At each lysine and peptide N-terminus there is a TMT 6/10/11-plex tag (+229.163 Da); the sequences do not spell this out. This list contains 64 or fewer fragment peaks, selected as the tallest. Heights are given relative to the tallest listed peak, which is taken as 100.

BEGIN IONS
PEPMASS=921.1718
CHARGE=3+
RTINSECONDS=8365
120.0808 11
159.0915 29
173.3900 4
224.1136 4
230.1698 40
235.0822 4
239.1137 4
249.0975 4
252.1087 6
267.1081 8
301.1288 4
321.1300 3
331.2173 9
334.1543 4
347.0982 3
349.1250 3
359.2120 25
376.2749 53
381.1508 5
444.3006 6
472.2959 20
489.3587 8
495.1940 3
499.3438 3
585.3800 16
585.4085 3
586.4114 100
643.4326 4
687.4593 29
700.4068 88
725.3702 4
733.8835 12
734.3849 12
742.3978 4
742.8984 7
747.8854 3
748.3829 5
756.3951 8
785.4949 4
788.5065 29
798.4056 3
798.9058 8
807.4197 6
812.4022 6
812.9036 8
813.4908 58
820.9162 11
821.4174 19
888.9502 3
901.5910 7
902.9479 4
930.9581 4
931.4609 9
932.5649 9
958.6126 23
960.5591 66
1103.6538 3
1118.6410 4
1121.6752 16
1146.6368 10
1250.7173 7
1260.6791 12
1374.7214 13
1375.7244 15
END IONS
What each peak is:
376.2749  y1
489.3587  y2
586.4114  y3
687.4593  y4
788.5065  y5
901.5910  y6
958.6126  y7
1121.6752  y8
1250.7173  y9
359.2120  b1
472.2959  b2
585.3800  b3
700.4068  b4
813.4908  b5
960.5591  b6
1146.6368  b7
1260.6791  b8
1374.7214  b9
756.3951  b10^2
820.9162  b11^2
930.9581  b13^2
742.8984  y11-17^2
747.8854  b10-17^2
812.4022  b11-17^2
331.2173  a1
444.3006  a2
785.4949  a5
932.5649  a6
1118.6410  a7
224.1136  int. NH-28
239.1137  int. HE-28
249.0975  int. HE-18
252.1087  int. NH
267.1081  int. HE
301.1288  int. WN
334.1543  int. FW
381.1508  int. NHE
495.1940  int. NNHE
120.0808  F immonium
159.0915  W immonium
230.1698  whole tag
748.3829  b10-17^2 13C
812.9036  b11-17^2 13C
821.4174  b11^2 13C
931.4609  b13^2 13C
1375.7244  b9 13C
Peptide call: ELLDLFWNNHEYGLTTPIK - 0.99
PTMs: only the fixed ones | Molecular formula: C124[13C]8H199N27[15N]2O35 | Monoisotopic mass: 2760.4892 Da | Explained intensity: 90% | Bonds covered: 18 of 18 | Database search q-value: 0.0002 | Neutral mass: 2760.494 Da | Residues the ladder does not order: none

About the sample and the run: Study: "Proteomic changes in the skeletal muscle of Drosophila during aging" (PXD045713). The sample was prepared from Drosophila melanogaster. Sample details: run type: fraction series; strain: w1118; material: thorax (skeletal muscle), male; mixed conditions: age 1 week and 8 weeks; fraction: 9. Proteins were proteolysed with trypsin. Recorded with HCD fragmentation (instrument: Orbitrap Fusion).